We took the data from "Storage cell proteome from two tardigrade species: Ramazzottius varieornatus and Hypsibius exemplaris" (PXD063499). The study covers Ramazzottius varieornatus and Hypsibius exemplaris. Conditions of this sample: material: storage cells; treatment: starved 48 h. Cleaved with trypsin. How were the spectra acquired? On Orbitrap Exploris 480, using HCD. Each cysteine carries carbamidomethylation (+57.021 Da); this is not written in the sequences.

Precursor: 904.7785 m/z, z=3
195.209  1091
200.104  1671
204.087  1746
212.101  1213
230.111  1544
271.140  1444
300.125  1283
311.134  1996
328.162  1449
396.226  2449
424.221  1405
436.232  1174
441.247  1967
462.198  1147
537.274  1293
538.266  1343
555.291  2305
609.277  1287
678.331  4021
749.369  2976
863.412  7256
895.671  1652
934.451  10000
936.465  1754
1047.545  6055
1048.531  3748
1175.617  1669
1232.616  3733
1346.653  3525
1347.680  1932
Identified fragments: 436.232 -> y3 | 678.331 -> y5 | 749.369 -> y6 | 863.412 -> y7 | 934.451 -> y8 | 1047.545 -> y9 | 1232.616 -> y11 | 1346.653 -> y12 | 200.104 -> b2 | 271.140 -> b3 | 328.162 -> b4 | 441.247 -> b5 | 555.291 -> b6 | 311.134 -> b4-NH3 | 424.221 -> b5-NH3 | 537.274 -> b6-H2O | 538.266 -> b6-NH3 | 1048.531 -> b12-H2O
Peptide candidates:
* QAAGINPTANGATQANGQLANANQFNR	very high, 99%
Elemental formula: C111H178N40O40; Calculated mass: 2711.3124 Da; Matched intensity: 75%; Backbone bonds with an ion: 13 of 26; From protein: Uncharacterized protein (RvY_14963-1, A0A1D1W1H0); Residues: 274-300; Observed mass: 2711.314 Da; Cleavage: one end was not made by the enzyme; Order not shown by the fragments: Q1-A2, P7-A15, G17-Q18, N23-Q24, F25-R27